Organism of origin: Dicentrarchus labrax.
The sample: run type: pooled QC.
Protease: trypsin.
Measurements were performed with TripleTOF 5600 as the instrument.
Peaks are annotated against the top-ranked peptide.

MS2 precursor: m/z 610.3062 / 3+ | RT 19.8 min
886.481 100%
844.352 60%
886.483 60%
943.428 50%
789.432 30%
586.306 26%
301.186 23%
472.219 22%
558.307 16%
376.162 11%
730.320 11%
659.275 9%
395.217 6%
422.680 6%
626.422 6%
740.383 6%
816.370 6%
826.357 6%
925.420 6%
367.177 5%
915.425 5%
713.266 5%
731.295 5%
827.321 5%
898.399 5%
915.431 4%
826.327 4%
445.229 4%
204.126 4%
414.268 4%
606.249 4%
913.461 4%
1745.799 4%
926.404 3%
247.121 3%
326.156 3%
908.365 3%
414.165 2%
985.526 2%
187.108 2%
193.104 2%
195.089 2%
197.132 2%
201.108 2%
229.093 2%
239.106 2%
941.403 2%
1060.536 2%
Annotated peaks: y3+ at 301.186 | y4+ at 414.268 | y7+ at 789.432 | y7++ at 395.217 | y8+ at 886.483 | b3+ at 367.177 | b5+ at 659.275 | b6+ at 730.320 | b7+ at 844.352 | b7++ at 422.680 | b8+ at 943.428 | b8++ at 472.219 | y2-NH3+ at 187.108 | b7-H2O+ at 826.357 | b7-NH3+ at 827.321 | b7-NH3++ at 414.165 | b8-H2O+ at 925.420 | b8-NH3+ at 926.404 | a8+ at 915.431 | internal PPMFI at 586.306
Sequence: THQYEANVPPMFIPGK
Reliability: 99%
Modifications: none
Chemical formula: C84H125N21O23S
Calculated monoisotopic mass: 1827.8978 Da
Explained intensity: 62%
Cleavages seen: 8 of 15
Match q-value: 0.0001
Species: Dicentrarchus labrax